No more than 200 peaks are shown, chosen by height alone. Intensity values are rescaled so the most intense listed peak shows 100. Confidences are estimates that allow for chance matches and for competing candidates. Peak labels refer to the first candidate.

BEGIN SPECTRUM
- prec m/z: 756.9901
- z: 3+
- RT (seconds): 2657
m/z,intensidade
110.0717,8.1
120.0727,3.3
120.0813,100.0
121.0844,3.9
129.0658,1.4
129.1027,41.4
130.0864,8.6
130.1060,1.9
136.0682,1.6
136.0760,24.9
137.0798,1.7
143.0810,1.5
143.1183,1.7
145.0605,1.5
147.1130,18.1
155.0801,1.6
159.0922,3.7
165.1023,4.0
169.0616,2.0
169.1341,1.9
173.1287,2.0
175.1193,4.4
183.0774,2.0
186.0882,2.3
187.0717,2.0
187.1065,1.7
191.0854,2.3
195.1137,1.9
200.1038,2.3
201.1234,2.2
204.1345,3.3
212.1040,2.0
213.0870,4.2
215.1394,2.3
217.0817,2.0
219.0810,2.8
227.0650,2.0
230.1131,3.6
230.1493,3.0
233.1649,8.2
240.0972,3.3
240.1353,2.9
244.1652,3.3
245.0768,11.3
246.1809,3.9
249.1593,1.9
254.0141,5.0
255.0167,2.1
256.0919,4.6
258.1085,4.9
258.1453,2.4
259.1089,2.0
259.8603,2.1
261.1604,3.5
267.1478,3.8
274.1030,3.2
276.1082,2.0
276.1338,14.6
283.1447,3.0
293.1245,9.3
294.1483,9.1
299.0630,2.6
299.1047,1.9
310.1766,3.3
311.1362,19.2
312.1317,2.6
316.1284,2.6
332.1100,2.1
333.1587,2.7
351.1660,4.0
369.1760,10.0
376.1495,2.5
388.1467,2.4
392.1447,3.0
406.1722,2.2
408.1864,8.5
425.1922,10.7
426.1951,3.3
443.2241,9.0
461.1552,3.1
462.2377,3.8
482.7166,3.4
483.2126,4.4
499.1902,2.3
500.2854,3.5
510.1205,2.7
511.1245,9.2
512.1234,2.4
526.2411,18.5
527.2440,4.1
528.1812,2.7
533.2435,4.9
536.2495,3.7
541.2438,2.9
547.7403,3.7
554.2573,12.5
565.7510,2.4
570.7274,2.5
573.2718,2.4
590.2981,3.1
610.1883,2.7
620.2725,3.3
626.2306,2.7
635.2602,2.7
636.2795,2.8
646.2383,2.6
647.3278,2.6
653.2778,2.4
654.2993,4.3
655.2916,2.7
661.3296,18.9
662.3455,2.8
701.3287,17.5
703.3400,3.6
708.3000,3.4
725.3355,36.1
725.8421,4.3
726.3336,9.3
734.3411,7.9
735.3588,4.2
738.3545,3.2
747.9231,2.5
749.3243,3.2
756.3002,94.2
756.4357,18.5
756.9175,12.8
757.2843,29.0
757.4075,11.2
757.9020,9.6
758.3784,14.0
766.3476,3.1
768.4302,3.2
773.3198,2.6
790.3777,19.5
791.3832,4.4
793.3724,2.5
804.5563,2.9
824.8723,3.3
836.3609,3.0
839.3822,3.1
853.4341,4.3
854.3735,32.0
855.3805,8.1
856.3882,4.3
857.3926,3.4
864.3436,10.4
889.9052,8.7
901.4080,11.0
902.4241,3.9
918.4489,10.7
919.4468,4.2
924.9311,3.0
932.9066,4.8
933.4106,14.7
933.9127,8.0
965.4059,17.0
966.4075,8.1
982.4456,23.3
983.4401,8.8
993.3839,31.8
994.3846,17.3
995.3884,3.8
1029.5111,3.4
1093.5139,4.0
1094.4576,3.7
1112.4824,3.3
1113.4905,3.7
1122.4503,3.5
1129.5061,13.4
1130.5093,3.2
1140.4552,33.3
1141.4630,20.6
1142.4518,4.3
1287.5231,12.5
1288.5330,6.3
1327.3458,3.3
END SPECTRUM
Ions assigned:
147.1130 y1
294.1483 y2
425.1922 y3
526.2411 y4
654.2993 y5
725.3355 y6
854.3735 y7
982.4456 y8
1129.5061 y9
258.1453 b2
533.2435 b5
620.2725 b6
749.3243 b7
864.3436 b8
993.3839 b9
1140.4552 b10
570.7274 b10^2
1287.5231 b11
708.3000 b12^2
129.1027 y1-H2O
130.0864 y1-NH3
462.2377 y4-CH4SO
590.2981 y5-CH4SO
636.2795 y5-H2O
790.3777 y7-CH4SO
836.3609 y7-H2O
965.4059 y8-NH3
482.7166 y8-H2O^2
483.2126 y8-NH3^2
1112.4824 y9-NH3
240.1353 b2-H2O
1122.4503 b10-H2O
635.2602 b11-H2O^2
230.1493 a2
145.0605 int. GS
169.0616 int. EG-H2O
187.0717 int. EG
191.0854 int. SM-CO
200.1038 int. AQ
212.1040 int. QT-H2O
217.0817 int. SE
219.0810 int. SM
227.0650 int. ED-H2O
230.1131 int. QT
240.0972 int. QE-H2O
245.0768 int. ED
256.0919 int. EGS-H2O
258.1085 int. QE
274.1030 int. EGS
276.1338 int. FQ
332.1100 int. SED
392.1447 int. DEF
461.1552 int. SEDE
120.0813 F immonium
121.0844 F immonium M+1
130.1060 y1-H2O M+1
259.1089 int. QE M+1
426.1951 y3 M+1
527.2440 y4 M+1
726.3336 y6 M+1
791.3832 y7-CH4SO M+1
855.3805 y7 M+1
856.3882 y7 M+2
857.3926 y7 M+3
966.4075 y8-NH3 M+1
983.4401 y8 M+1
994.3846 b9 M+1
995.3884 b9 M+2
1113.4905 y9-NH3 M+1
1130.5093 y9 M+1
1141.4630 b10 M+1
1288.5330 b11 M+1
Putative peptide: KEGSMSEDEFFQEAQTMM[Oxidation]K (fairly confident)
Monoisotopic mass: 2267.9385 Da; Bond coverage: 15 of 18; Protein match: Cytoplasmic tyrosine-protein kinase BMX (BMX, P51813); Position in protein: 448-466

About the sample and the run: The sample derives from Homo sapiens. Fragmented using HCD.